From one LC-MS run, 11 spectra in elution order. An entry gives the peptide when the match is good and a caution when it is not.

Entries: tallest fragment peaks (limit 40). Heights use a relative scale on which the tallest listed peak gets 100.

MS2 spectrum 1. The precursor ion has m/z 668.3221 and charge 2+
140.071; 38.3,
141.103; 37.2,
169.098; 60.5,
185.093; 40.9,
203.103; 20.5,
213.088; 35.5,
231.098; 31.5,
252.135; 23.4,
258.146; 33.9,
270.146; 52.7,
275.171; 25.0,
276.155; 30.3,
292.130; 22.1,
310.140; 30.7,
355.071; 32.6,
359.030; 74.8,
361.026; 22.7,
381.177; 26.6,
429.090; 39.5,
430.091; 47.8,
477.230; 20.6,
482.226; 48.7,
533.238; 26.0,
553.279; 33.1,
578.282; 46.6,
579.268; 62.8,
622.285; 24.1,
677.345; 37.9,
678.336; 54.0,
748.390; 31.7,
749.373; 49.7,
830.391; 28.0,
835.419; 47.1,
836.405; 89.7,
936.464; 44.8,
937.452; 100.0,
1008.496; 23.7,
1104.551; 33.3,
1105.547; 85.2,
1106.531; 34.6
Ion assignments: 276.16 y2 +Q[+0.9840]K, 579.27 y5 +TSD, 678.34 y6 +V, 749.37 y7 +A, 836.41 y8 +S, 937.45 y9 +T, 1008.50 y10 +A, 1105.55 y11 +P, 553.28 y11^2+, 231.10 b2 +ET, 258.15 y2-18, 213.09 b2-18, 310.14 b3-18, 381.18 b4-18, 482.23 b5-18, 203.10 a2, 141.10 internal PA-28, 169.10 internal PA, 252.14 internal TPA-18, 270.15 internal TPA
Leading candidate: ETPATSAVTSDQ[+0.9840]K
Confidence: very high, 99%
Protein: Protein FAM234B (FAM234B, A2RU67)
Residues: 479-491

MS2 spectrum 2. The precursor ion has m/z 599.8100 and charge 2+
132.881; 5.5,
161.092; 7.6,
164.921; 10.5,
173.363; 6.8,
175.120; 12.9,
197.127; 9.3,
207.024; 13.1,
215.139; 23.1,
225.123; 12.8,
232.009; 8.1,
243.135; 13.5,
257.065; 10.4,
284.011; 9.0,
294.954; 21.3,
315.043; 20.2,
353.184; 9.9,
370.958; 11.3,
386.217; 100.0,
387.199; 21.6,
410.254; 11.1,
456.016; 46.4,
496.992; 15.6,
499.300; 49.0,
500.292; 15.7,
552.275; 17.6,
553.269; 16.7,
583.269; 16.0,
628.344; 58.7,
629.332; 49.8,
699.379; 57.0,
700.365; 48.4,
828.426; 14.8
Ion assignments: 175.12 y1 +R, 386.22 y3 +PN, 499.30 y4 +L, 628.34 y5 +E, 699.38 y6 +A, 828.43 y7 +Q[+0.9840], 243.14 b2 +EL, 225.12 b2-18, 353.18 b3-18, 553.27 b5-18, 215.14 a2
Leading candidate: ELQQ[+0.9840]AELPNR
Confidence: high, 90%
Runners-up: ELQQAELPN[+0.9840]R - very low, 5%
Protein: Pre-mRNA-processing factor 40 homolog B (PRPF40B, Q6NWY9)
Residues: 822-831

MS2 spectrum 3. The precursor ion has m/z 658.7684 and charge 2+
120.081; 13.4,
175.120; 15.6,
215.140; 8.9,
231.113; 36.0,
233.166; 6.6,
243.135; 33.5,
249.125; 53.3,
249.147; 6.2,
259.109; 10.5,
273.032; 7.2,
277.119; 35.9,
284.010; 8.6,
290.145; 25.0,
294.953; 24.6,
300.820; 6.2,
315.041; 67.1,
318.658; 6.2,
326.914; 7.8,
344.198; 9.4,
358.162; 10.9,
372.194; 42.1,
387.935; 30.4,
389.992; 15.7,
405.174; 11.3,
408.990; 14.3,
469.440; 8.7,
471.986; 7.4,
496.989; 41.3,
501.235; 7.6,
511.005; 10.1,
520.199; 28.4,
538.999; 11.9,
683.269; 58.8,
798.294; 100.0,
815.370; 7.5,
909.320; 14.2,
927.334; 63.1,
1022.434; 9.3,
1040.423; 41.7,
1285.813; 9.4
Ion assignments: 175.12 y1 +R, 290.15 y2 +D, 405.17 y3 +D, 520.20 y4 +D, 683.27 y5 +Y, 798.29 y6 +D, 927.33 y7 +E, 1040.42 y8 +L, 277.12 b2 +EF, 909.32 y7-18, 259.11 b2-18, 372.19 b3-18, 501.24 b4-18, 249.13 a2, 215.14 internal LE-28, 243.14 internal LE, 358.16 internal LED, 120.08 imm(F)
Leading candidate: EFLEDYDDDR
Confidence: very high, 99%
Protein: RNA-binding protein 25 (RBM25, P49756)
Residues: 498-507

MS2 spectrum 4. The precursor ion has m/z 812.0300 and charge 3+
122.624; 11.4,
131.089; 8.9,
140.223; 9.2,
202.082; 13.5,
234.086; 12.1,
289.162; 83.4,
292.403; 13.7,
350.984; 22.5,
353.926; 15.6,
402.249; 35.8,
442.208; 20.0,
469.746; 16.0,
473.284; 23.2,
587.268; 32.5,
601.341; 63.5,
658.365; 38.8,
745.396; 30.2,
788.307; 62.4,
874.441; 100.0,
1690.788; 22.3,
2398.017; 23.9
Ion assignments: 289.16 y3 +GGR, 402.25 y4 +L, 473.28 y5 +A, 601.34 y7 +GA, 658.37 y8 +G, 745.40 y9 +S, 874.44 y10 +E, 788.31 b8, 202.08 internal SGG, 587.27 internal PSSSLD
Leading candidate: NPSESGSEPSSSLDSVESGGAALGGR
Confidence: high, 90%
Protein: Pre-mRNA-processing factor 40 homolog B (PRPF40B, Q6NWY9)
Residues: 737-762

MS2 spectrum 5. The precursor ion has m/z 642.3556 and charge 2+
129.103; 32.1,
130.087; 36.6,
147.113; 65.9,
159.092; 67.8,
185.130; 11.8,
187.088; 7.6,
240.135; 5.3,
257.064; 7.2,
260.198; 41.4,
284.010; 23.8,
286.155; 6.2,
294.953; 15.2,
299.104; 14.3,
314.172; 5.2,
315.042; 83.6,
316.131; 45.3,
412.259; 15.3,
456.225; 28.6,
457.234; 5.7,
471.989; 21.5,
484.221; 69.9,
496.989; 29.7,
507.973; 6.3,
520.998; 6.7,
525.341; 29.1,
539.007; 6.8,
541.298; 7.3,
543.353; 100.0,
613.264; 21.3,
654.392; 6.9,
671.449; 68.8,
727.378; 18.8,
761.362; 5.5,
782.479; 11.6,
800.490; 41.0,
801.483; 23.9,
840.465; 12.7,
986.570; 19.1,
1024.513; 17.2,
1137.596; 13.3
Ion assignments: 147.11 y1 +K, 260.20 y2 +L, 543.35 y5 +PSV, 671.45 y6 +K, 800.49 y7 +E, 986.57 y8 +W, 484.22 b4, 613.26 b5 +E, 1024.51 b9, 1137.60 b10 +L, 129.10 y1-18, 130.09 y1-17, 525.34 y5-18, 782.48 y7-18, 456.23 a4, 286.16 internal VW, 316.13 internal WE, 412.26 internal KPSV, 159.09 imm(W)
Leading candidate: [-17.0265]-QSVWEKPSVLK
Confidence: very high, 99%
Protein: Pre-mRNA-processing factor 40 homolog B (PRPF40B, Q6NWY9)
Residues: 117-127

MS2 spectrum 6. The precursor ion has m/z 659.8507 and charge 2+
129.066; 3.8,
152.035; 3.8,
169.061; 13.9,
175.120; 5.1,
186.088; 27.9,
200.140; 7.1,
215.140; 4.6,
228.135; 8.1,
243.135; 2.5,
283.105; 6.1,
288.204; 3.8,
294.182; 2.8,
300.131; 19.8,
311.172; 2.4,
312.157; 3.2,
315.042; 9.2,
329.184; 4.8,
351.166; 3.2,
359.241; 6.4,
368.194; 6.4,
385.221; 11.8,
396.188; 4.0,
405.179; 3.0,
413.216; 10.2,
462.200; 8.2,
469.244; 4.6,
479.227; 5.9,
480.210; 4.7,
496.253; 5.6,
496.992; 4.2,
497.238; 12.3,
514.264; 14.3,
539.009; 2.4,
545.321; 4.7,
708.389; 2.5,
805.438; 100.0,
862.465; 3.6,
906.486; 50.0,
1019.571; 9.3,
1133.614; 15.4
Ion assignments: 175.12 y1 +R, 288.20 y2 +L, 359.24 y3 +A, 545.32 y4 +W, 708.39 y5 +Y, 805.44 y6 +P, 906.49 y7 +T, 1019.57 y8 +L, 1133.61 y9 +N, 186.09 b2 +GQ, 300.13 b3 +N, 413.22 b4 +L, 514.26 b5 +T, 169.06 b2-17, 283.11 b3-17, 396.19 b4-17, 496.25 b5-18, 497.24 b5-17, 385.22 a4, 200.14 internal NL-28, 215.14 internal LT, 228.14 internal NL, 311.17 internal NLT-18, 329.18 internal NLT
Leading candidate: GQNLTPYWALR
Confidence: very high, 99%
Protein: Protein FAM234B (FAM234B, A2RU67)
Residues: 413-423

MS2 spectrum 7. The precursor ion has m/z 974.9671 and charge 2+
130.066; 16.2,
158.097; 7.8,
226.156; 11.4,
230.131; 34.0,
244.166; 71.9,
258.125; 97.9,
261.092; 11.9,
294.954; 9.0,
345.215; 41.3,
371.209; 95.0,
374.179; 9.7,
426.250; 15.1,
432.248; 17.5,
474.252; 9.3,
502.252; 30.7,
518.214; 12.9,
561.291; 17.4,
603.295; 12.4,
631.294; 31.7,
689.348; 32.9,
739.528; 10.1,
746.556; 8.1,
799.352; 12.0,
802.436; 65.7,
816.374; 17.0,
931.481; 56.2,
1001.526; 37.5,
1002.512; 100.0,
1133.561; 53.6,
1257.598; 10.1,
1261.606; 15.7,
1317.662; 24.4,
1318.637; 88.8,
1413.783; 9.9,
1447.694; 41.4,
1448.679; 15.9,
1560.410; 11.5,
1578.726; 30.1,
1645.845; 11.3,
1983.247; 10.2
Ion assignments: 244.17 y2 +PK, 345.22 y3 +T, 432.25 y4 +S, 561.29 y5 +E, 689.35 y6 +Q, 802.44 y7 +L, 931.48 y8 +Q[+0.9840], 1002.51 y9 +A, 1133.56 y10 +M, 1261.61 y11 +Q, 1318.64 y12 +G, 1447.69 y13 +E, 1578.73 y14 +M, 258.13 b2 +WA, 371.21 b3 +L, 502.25 b4 +M, 631.29 b5 +E, 816.37 b7 +GQ, 226.16 y2-18, 799.35 b7-17, 230.13 a2, 603.30 a5, 261.09 internal ME, 374.18 internal LME
Leading candidate: WALMEGQMAQ[+0.9840]LQESTPK
Confidence: very high, 99%
Protein: Protein FAM234B (FAM234B, A2RU67)
Residues: 584-600

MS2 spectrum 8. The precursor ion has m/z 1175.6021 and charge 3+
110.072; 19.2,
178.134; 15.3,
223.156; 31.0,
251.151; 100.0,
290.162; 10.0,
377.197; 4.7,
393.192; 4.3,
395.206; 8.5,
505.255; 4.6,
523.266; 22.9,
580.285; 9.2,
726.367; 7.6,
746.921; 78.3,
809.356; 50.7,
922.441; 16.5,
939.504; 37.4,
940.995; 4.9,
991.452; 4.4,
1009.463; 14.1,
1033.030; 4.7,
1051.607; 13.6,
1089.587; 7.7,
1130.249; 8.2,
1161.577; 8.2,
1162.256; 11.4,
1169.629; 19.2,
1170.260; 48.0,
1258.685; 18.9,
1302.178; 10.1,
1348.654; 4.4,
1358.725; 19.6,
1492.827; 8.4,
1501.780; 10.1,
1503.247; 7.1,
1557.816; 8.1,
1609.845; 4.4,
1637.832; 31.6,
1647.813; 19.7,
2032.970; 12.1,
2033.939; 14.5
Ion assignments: 393.19 y3 +MSR, 726.37 y6 +SFV, 1051.61 y9 +VLL, 1492.83 y13, 746.92 y13^2+, 939.50 y17^2+, 1258.69 y23^2+, 1302.18 y24^2+ +S, 1358.73 y25^2+ +L, 1501.78 y29^2+, 1637.83 y32^2+ +GSQ, 251.15 b2 +HL, 395.21 b4 +GS, 523.27 b5 +Q, 580.29 b6 +G, 809.36 b9 +GGD, 922.44 b10 +L, 1009.46 b11 +S, 1348.65 b14 +PLE, 1647.81 b17 +LAD, 2032.97 b21, 290.16 b3-18, 377.20 b4-18, 505.26 b5-18, 991.45 b11-18, 1557.82 b31-18^2+, 223.16 a2, 110.07 imm(H)
Leading candidate: HLGSQGGGDLSPLELADVNGDGLRDVLLSFVMSR
Confidence: high, 90%
Protein: Protein FAM234B (FAM234B, A2RU67)
Residues: 139-172

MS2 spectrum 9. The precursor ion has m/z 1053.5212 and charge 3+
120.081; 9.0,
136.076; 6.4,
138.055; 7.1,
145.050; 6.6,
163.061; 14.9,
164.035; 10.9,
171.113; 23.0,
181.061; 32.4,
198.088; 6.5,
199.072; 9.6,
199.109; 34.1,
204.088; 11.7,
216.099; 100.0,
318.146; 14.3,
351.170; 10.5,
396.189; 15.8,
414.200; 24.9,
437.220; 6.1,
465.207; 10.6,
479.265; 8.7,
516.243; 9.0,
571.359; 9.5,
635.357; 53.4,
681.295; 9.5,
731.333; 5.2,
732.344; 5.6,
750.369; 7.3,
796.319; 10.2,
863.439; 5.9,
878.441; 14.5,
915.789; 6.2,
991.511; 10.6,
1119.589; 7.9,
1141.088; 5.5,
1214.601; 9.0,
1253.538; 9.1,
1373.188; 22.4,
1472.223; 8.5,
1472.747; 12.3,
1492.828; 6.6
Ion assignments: 479.27 y4, 635.36 y6 +GV, 750.37 y7 +D, 878.44 y8 +Q, 991.51 y9 +I, 1119.59 y10 +Q, 1492.83 y13 +FLL, 1141.09 y20^2+, 1214.60 y21^2+ +F, 1373.19 y24^2+ +PGY, 1472.22 y26^2+ +PT, 216.10 b2 +SQ, 414.20 b4 +PT, 731.33 b7 +PGY, 571.36 y6-64, 198.09 b2-18, 199.07 b2-17, 396.19 b4-18, 171.11 internal PT-28, 199.11 internal PT, 318.15 internal PGY, 516.24 internal PTPGY, 120.08 imm(F), 136.08 imm(Y)
Leading candidate: SQPTPGYFTDDQTLDFLLQIQDGVGM[+15.9949]KK
Confidence: high, 90%
Protein: Protein FAM234B (FAM234B, A2RU67)
Residues: 429-456

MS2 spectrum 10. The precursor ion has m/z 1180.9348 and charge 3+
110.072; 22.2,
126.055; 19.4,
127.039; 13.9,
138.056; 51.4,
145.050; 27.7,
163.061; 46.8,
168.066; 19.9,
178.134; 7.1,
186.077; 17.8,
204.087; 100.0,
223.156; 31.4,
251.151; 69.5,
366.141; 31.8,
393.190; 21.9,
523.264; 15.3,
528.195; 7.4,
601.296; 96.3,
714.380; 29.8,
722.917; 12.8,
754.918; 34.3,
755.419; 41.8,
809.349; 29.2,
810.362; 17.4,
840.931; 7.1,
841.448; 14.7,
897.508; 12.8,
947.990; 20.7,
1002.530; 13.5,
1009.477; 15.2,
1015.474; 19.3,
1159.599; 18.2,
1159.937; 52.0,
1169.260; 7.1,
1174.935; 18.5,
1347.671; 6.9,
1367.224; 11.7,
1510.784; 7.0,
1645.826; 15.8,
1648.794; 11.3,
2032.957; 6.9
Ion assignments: 754.92 y13^2+, 1645.83 y32^2+, 251.15 b2 +HL, 523.26 b5 +GSQ, 809.35 b9, 1009.48 b11 +LS, 2032.96 b21, 722.92 y13-64^2+, 601.30 b13-18^2+, 223.16 a2, 1159.60 precursor-64^3+, 1174.94 precursor-18^3+, 110.07 imm(H), 755.42 y13^2+ isotope, 1159.94 precursor-64^3+ isotope
Leading candidate: HLGSQGGGDLSPLELADVNGDGLRDVLLSFVM[+15.9949]SR
Confidence: low, 60%
Runners-up: anything else - low, 40%

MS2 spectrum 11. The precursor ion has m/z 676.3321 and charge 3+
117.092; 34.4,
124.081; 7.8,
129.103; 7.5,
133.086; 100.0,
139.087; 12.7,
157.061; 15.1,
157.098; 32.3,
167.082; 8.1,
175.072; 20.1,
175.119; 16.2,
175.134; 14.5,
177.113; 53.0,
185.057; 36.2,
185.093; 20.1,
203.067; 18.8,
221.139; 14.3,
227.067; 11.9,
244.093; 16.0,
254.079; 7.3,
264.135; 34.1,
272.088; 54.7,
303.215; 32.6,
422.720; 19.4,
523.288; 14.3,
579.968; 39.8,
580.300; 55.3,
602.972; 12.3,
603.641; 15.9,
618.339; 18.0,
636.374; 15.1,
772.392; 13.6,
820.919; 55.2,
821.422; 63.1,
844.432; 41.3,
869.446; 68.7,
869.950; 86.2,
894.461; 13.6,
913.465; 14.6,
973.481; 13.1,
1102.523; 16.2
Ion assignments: 175.12 y1 +R, 303.22 y2 +K, 618.34 y4 +WE, 844.43 y6 +PE, 422.72 y6^2+, 973.48 y7 +E, 1102.52 y8 +E, 772.39 y12^2+, 820.92 y13^2+ +P, 869.45 y14^2+ +P, 579.97 y14^3+, 203.07 b2 +DS, 185.06 b2-18, 272.09 b3-18, 175.07 a2, 523.29 internal PPSLQ, 636.37 internal PPSLQI, 580.30 y14^3+ isotope, 821.42 y13^2+ isotope, 869.95 y14^2+ isotope
Leading candidate: DSSPPSLQIEEPEWEKR
Confidence: very high, 99%
Protein: Protein FAM234B (FAM234B, A2RU67)
Residues: 352-368

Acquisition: Species of origin: Homo sapiens. Proteins were proteolysed with trypsin. Fragmentation used: HCD.